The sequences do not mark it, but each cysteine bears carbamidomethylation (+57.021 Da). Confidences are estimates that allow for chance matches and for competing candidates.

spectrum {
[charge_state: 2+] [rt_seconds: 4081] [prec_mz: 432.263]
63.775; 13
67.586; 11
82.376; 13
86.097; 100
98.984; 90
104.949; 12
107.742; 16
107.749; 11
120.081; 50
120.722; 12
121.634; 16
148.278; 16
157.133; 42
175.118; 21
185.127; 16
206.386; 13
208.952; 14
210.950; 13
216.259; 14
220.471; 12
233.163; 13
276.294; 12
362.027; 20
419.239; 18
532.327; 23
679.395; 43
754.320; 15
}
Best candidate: LAFLMLR
Posterior probability: 0.98
Modifications: none; Calculated mass: 862.5099 Da; Source protein: Aspartate--tRNA ligase, cytoplasmic (ASPBRDRAFT_123323, A0A1L9ULU7); Position in protein: 117-123; Protein's organism: Aspergillus brasiliensis; Observed mass: 862.511 Da; Residues the ladder does not order: L1-A2, M5-L6
Labelled peaks: 86.097 (imm. L/I), 120.081 (imm. F), 157.133 (a2), 175.118 (y1), 185.127 (b2), 419.239 (y3), 532.327 (y4), 679.395 (y5)

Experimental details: The specimen is from Aspergillus brasiliensis CBS 101740. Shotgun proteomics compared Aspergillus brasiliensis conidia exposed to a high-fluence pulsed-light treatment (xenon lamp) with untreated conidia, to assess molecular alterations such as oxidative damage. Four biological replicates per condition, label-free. Experimental condition: strain: CBS 101740; material: conidia; treatment: untreated control; dose: 0 J/cm2. The proteins were cleaved with trypsin. The data come from Q Exactive HF.